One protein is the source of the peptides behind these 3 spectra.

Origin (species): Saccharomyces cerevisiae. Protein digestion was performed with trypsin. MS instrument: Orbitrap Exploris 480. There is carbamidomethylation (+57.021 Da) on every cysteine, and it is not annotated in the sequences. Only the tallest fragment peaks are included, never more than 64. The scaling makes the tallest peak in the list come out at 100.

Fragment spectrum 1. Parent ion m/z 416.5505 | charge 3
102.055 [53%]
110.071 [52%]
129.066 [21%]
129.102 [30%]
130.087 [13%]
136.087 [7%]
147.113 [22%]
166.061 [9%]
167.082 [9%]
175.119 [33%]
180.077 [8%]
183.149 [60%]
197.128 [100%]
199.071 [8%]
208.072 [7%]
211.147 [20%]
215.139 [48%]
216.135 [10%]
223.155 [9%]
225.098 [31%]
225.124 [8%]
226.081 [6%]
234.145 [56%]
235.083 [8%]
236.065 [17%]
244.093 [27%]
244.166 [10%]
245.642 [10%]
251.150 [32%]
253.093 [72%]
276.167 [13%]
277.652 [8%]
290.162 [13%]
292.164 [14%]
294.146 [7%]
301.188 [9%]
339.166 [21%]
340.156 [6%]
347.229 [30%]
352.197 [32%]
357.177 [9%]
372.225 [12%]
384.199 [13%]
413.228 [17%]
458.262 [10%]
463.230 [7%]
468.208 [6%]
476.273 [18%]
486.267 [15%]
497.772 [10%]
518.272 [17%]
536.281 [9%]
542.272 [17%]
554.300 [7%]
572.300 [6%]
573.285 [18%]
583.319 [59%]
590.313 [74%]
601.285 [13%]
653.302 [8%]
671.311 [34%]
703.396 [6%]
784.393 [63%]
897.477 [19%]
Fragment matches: y6+ at 583.319, imm E at 102.055, imm H at 110.071, b3+ at 352.197, b2+ at 251.150, y1-H2O+ at 129.102, y1+ at 147.113, b5-H2O+ at 518.272, y5+ at 486.267, y6++ at 292.164, y1-NH3+ at 130.087, y4+ at 372.225, y2+ at 244.166, a2+ at 223.155, b5+ at 536.281, y3+ at 301.188
Shortlist:
1. HLTPSEPNAGPK [99%]

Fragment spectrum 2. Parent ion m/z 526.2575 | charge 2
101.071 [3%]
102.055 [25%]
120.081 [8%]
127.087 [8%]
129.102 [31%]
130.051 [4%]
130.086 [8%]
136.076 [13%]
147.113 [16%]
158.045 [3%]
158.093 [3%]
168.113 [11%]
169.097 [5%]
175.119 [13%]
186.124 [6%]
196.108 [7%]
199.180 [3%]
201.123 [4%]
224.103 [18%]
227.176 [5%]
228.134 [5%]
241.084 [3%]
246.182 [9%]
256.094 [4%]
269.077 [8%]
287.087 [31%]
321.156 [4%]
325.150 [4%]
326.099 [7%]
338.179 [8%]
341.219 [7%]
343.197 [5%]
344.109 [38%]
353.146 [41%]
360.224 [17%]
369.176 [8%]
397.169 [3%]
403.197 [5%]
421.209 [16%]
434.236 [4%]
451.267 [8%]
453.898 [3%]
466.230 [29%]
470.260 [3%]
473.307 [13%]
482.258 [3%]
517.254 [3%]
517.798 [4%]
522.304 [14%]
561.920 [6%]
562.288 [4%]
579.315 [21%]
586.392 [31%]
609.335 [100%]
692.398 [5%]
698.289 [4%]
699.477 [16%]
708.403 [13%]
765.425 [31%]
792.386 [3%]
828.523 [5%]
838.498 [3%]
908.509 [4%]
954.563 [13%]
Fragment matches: y5+ at 609.335, b3+ at 344.109, y7+ at 765.425, b2+ at 287.087, imm E at 102.055, y4+ at 522.304, imm Y at 136.076, y1+ at 175.119, y6+ at 708.403, y3+ at 451.267, y2+ at 338.179, b2-H2O+ at 269.077, b3-H2O+ at 326.099, y2-NH3+ at 321.156, y3-NH3+ at 434.236, a1+ at 130.051, p-H2O++ at 517.254, b1+ at 158.045, y1-NH3+ at 158.093
Shortlist:
1. (+27.99)-EEGVSALYR [85%]

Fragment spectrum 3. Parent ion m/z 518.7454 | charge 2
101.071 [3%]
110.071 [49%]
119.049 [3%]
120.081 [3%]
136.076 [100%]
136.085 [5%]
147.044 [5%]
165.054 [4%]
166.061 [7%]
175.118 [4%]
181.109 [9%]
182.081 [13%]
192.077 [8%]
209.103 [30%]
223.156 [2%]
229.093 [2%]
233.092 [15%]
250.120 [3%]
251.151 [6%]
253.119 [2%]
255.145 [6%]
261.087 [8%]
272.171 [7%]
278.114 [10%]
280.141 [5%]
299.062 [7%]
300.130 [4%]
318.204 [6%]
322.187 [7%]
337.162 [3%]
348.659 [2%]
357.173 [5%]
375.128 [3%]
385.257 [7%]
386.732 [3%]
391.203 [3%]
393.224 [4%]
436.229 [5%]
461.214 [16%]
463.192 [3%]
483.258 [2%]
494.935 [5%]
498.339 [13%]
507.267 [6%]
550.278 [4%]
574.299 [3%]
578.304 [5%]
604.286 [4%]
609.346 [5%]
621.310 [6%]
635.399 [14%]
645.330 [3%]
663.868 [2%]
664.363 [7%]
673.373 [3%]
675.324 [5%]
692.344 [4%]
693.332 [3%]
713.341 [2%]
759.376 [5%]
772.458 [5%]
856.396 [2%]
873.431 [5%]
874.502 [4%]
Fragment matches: imm Y at 136.076, imm H at 110.071, internal HA at 209.103, y4+ at 461.214, y1+ at 182.081, b2+ at 278.114, internal HA-CO at 181.109, b2-NH3+ at 261.087, internal AIH at 322.187, internal IH at 251.151, b6++ at 357.173, internal NAIH at 436.229, y7+ at 759.376, y8+ at 873.431, internal HAA at 280.141, internal AIHA at 393.224, internal NNA at 300.130, y5+ at 574.299, b4+ at 463.192, a2+ at 250.120, b3-NH3+ at 375.128, y6+ at 645.330, y8-NH3+ at 856.396, internal IH-CO at 223.156, y2+ at 253.119, b6-NH3++ at 348.659, internal NN at 229.093, b6+ at 713.341
Shortlist:
1. YNNAIHAAY [99%]

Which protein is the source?
Succinate/fumarate mitochondrial transporter (SFC1, P33303).

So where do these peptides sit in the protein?
HLTPSEPNAGPK (143-154), YNNAIHAAY (155-163), EEGVSALYR (168-176).

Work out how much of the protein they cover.
Coverage = 30/322 residues = 9%.